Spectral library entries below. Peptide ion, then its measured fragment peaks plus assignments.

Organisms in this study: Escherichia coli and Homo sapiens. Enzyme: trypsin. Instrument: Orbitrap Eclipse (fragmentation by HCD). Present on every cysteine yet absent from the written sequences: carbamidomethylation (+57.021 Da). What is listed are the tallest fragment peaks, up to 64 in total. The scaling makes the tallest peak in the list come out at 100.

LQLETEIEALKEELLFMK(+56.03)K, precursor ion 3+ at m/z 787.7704
-----
129.10: 9% (y1-H2O)
131.12: 37%
140.11: 18%
147.11: 6% (y1)
181.55: 6%
197.13: 7%
208.10: 9%
214.15: 10% (a2)
215.14: 6% (internal-LE-CO)
225.12: 33% (b2-NH3)
231.10: 8% (internal-ET)
242.15: 100% (b2)
243.13: 12% (internal-LE)
313.22: 5% (y2-H2O)
314.17: 4% (internal-IEA)
316.17: 4% (internal-MK(+56.03))
326.17: 5% (internal-LET-H2O)
331.23: 34% (y2)
342.13: 4% (internal-ETE-H2O)
344.18: 8% (internal-LET)
354.17: 4%
355.23: 11% (b3)
360.14: 5% (internal-ETE)
371.19: 4% (internal-QLE)
437.20: 5%
455.21: 9%
462.27: 22% (y3)
463.24: 5% (internal-FMK(+56.03))
473.22: 12% (internal-LETE)
544.26: 4%
566.25: 5%
584.26: 5%
586.31: 3%
609.34: 26% (y4)
613.36: 5%
673.30: 6%
703.41: 4% (y11++)
722.43: 15% (y5)
744.07: 8%
744.41: 13%
767.93: 8% (y12++)
824.47: 11% (y13++)
835.51: 9% (y6)
888.99: 8% (y14++)
939.52: 25% (y15++)
964.55: 9% (y7)
995.03: 7% (y16-H2O++)
1004.04: 31% (y16++)
1051.57: 6% (y17-H2O++)
1060.58: 89% (y17++)
1075.59: 6% (y8-H2O)
1093.59: 24% (y8)
1116.10: 13% (y18-NH3++)
1124.61: 4% (y18++)
1125.11: 7% (y18++ M+1)
1156.61: 4%
1221.69: 22% (y9)
1285.65: 6%
1334.77: 13% (y10)
1398.73: 5%
1405.81: 14% (y11)
1511.82: 4%
1534.85: 13% (y12)
1647.93: 4% (y13)
-----
Chance of being right: 90%

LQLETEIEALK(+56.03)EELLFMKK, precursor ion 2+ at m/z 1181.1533
-----
110.07: 6%
120.08: 9% (imm. F)
129.10: 14% (y1-H2O)
131.12: 9%
136.08: 7%
140.11: 21%
149.28: 8%
149.29: 7%
149.30: 9%
149.30: 12%
149.31: 15%
149.32: 17%
149.33: 31%
149.34: 49%
149.35: 100%
149.36: 53%
149.36: 32%
149.37: 18%
149.38: 15%
149.39: 11%
149.40: 10%
149.41: 9%
149.41: 7%
149.42: 7%
175.12: 8%
181.55: 19%
212.10: 14%
225.12: 9% (b2-NH3)
242.15: 61% (b2)
243.13: 12%
261.12: 7%
326.17: 7%
351.20: 9%
355.23: 12% (b3)
371.19: 11% (internal-QLE)
406.25: 10% (y3)
422.24: 12%
455.21: 7%
473.22: 7% (internal-LETE)
493.28: 10%
553.32: 15% (y4)
556.30: 7% (internal-LK(+56.03)EE)
589.35: 8%
666.40: 8% (y5)
696.36: 7% (b6-H2O)
714.36: 6% (b6)
742.43: 7%
779.48: 7% (y6)
843.47: 21%
889.49: 11%
962.47: 9%
1004.52: 7%
1037.57: 11% (y8)
1221.69: 14% (y9)
1263.75: 10%
1334.77: 11% (y10)
1335.77: 11% (y10 M+1)
1339.63: 11%
1405.81: 14% (y11)
1502.70: 7%
1534.86: 22% (y12)
1647.93: 11% (y13)
1879.03: 8%
1924.93: 8%
-----
Chance of being right: 90%